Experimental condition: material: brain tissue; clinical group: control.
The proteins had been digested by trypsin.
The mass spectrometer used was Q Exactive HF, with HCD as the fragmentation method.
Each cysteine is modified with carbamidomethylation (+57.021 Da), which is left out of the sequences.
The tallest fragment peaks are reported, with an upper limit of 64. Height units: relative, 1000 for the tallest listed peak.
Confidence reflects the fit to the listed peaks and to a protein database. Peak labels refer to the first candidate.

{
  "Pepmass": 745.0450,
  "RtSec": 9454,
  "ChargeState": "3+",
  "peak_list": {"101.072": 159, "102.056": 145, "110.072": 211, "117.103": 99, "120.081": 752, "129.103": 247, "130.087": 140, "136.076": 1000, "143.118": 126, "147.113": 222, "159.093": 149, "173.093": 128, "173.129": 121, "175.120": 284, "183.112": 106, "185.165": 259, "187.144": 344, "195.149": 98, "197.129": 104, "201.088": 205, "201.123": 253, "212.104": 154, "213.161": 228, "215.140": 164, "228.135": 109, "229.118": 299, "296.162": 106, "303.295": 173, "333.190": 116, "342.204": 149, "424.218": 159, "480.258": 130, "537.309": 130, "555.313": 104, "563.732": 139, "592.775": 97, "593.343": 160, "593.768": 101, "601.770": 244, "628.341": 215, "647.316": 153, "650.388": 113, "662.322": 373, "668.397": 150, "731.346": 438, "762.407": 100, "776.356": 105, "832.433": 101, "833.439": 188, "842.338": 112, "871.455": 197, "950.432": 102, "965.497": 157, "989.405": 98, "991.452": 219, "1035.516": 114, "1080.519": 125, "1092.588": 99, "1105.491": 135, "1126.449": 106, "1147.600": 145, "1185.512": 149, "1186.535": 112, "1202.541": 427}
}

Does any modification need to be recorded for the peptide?
Modifications to report: none.

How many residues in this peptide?
Its length is 20 residues.

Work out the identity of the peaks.
101.072 → Imm-Q
102.056 → a1
129.103 → y1-H2O
130.087 → y1-NH3
136.076 → Imm-Y
147.113 → y1
159.093 → Imm-W
173.093 → a2
201.088 → b2
296.162 → b3-H2O
333.190 → y2
424.218 → b5-H2O
537.309 → b6-H2O
555.313 → b6
592.775 → y10-H2O++
601.770 → y10++
647.316 → y5
650.388 → b7-H2O
668.397 → b7
776.356 → y6
991.452 → y8
1105.491 → y9
1185.512 → y10-NH3
1202.541 → y10

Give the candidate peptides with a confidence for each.
1. EALAGLLVTYPNSQEAENWK, almost certain

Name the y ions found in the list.
y1, y2, y5, y6, y8, y9 and y10.

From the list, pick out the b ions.
b2, b6 and b7.

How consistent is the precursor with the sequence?
theoretical_mz=745.0427; error=+3.1 ppm.

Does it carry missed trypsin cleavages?
Missed cleavages: none.